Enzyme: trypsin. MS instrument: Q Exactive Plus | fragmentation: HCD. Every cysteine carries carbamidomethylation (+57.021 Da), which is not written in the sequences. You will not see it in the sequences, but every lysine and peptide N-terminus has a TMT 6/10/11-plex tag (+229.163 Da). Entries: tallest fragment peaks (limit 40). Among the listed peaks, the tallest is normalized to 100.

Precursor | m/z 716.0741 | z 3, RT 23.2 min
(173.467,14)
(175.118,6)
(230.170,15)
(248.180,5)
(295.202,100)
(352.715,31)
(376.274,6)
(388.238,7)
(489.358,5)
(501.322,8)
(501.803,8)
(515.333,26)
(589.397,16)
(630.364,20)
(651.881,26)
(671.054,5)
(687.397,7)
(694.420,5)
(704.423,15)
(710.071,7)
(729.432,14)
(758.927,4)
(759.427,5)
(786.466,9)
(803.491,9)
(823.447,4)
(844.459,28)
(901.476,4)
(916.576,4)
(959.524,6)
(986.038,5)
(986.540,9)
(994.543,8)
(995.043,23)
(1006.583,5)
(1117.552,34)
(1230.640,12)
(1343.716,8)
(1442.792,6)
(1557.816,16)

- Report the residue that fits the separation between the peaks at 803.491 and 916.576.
  The peaks are 113.085 apart, matching leucine or isoleucine (L/I) with residue mass 113.084.

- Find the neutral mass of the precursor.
  Neutral mass: 2145.200 Da; formula: (m/z − 1.00728) × 3.

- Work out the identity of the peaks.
  y1 = 175.118; y3 = 589.397; y3²⁺ = 295.202; y4 = 704.423; y4²⁺ = 352.715; y5 = 803.491; y6 = 916.576; y7²⁺ = 515.333; y10²⁺ = 651.881; y12²⁺ = 758.927; y13²⁺ = 823.447; b2 = 388.238; b3 = 501.322; b4 = 630.364; b5 = 729.432; b6 = 844.459; b7 = 901.476; b9 = 1117.552; b10 = 1230.640; b11 = 1343.716; b12 = 1442.792; b13 = 1557.816; y4-NH3 = 687.397; y5-NH3 = 786.466; parent-H2O³⁺ = 710.071; cleaved tag = 230.170; y12²⁺+i = 759.427

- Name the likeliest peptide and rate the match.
  GTIEVDGTDLIVN(+0.98)GKR
Confidence: confident, 99%

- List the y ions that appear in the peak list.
  y1, y3, y4, y5, y6, y7, y10, y12 and y13.

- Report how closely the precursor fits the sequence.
  Error in ppm: -2.0 (calculated m/z 716.0755).